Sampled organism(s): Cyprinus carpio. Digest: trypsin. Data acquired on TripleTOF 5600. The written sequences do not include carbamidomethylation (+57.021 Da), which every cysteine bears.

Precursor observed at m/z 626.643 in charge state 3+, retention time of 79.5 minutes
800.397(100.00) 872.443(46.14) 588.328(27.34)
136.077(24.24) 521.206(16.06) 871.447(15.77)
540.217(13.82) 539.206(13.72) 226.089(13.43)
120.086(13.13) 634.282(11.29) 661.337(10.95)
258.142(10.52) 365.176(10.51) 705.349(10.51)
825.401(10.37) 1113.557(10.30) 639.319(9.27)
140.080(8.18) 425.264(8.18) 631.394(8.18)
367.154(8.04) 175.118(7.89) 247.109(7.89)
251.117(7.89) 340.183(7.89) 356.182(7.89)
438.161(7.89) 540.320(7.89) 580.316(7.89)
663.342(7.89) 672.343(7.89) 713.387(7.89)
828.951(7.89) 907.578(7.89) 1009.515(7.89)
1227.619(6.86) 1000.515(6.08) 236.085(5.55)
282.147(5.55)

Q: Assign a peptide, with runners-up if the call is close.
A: [Gln->pyro-Glu]-QYYTLLNQAPDYLHR
Match confidence: very high, 99%
Not ruled out: none

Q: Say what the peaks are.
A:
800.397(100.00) [y6] 872.443(46.14) [?] 588.328(27.34) [y4]
136.077(24.24) [immonium Y] 521.206(16.06) [b4-H2O] 871.447(15.77) [y7]
540.217(13.82) [?] 539.206(13.72) [b4] 226.089(13.43) [?]
120.086(13.13) [?] 634.282(11.29) [b5-H2O] 661.337(10.95) [?]
258.142(10.52) [?] 365.176(10.51) [?] 705.349(10.51) [?]
825.401(10.37) [?] 1113.557(10.30) [y9] 639.319(9.27) [?]
140.080(8.18) [?] 425.264(8.18) [y3] 631.394(8.18) [?]
367.154(8.04) [?] 175.118(7.89) [y1] 247.109(7.89) [a2]
251.117(7.89) [?] 340.183(7.89) [?] 356.182(7.89) [?]
438.161(7.89) [b3] 540.320(7.89) [?] 580.316(7.89) [?]
663.342(7.89) [?] 672.343(7.89) [?] 713.387(7.89) [?]
828.951(7.89) [?] 907.578(7.89) [?] 1009.515(7.89) [?]
1227.619(6.86) [?] 1000.515(6.08) [?] 236.085(5.55) [?]
282.147(5.55) [?]